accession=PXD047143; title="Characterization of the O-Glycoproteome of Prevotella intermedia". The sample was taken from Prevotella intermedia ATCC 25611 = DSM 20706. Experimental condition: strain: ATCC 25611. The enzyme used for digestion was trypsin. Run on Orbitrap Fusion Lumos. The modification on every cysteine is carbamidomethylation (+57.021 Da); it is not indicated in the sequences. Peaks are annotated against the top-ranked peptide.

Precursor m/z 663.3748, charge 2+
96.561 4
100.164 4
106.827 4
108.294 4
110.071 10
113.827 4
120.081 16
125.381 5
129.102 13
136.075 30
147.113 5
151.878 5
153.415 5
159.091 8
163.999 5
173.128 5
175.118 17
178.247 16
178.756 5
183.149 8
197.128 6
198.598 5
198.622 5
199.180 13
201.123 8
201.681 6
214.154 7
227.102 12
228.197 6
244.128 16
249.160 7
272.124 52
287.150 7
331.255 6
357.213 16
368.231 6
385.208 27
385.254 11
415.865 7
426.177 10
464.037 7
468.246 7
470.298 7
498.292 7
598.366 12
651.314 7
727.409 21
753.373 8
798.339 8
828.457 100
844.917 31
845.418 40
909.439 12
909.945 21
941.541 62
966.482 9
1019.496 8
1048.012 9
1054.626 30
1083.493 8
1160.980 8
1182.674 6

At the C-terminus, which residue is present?
Arginine (R).

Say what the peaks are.
y1 +R 175.118; y3 +PI 385.254; y5 +NV 598.366; y6 +E 727.409; y7 +T 828.457; y8 +I 941.541; y9 +L 1054.626; b3 +DGV 272.124; b4 +L 385.208; b5 +I 498.292; y3-NH3 368.231; a3 244.128; a4 357.213; a5 470.298; VP internal 197.128

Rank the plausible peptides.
{"DGVLITENVPIR": "very strong"}